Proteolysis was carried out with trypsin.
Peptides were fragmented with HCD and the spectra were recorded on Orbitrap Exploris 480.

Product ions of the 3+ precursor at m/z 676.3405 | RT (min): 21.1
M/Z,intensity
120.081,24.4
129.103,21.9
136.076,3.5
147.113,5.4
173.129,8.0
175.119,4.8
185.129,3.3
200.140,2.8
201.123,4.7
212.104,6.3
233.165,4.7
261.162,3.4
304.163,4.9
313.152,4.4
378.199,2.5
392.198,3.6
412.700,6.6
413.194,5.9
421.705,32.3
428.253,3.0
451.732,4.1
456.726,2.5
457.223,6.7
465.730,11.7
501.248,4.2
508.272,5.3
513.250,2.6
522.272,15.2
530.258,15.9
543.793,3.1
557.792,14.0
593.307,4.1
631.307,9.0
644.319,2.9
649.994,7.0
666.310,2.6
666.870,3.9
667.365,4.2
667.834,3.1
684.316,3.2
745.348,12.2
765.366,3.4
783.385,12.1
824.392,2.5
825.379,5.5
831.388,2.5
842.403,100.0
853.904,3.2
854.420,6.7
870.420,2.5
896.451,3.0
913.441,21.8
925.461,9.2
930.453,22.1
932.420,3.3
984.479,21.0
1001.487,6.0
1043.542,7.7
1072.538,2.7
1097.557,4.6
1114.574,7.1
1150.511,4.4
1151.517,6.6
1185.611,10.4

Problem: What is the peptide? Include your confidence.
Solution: KHEMGTVFLAAPNTPEER
Probability: 0.99

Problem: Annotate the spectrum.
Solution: 120.081 = imm F, 173.129 = TV-CO internal, 175.119 = y1, 185.129 = LA internal, 201.123 = TV internal, 212.104 = PN internal, 233.165 = FL-CO internal, 261.162 = FL internal, 304.163 = y2, 313.152 = PNT internal, 392.198 = b7 2+, 412.700 = y7-H2O 2+, 413.194 = y7-NH3 2+, 421.705 = y7 2+, 456.726 = b8-H2O 2+, 457.223 = y8 2+, 465.730 = b8 2+, 522.272 = b9 2+, 530.258 = y4, 557.792 = b10 2+, 593.307 = b11 2+, 631.307 = y5, 666.310 = b6-H2O, 684.316 = b6, 745.348 = y6, 765.366 = b7-H2O, 783.385 = b7, 824.392 = y7-H2O, 825.379 = y7-NH3, 842.403 = y7, 913.441 = y8, 930.453 = b8, 984.479 = y9, 1043.542 = b9, 1097.557 = y10, 1114.574 = b10, 1185.611 = b11

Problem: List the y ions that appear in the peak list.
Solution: y1, y2, y4, y5, y6, y7, y8, y9 and y10.

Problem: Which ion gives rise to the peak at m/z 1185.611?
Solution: m/z 1185.611 = b11; the first 11 residues (KHEMGTVFLAA), charge 1+.

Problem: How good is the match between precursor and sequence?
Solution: Compared with the calculated m/z (676.3387), the error amounts to +2.7 ppm.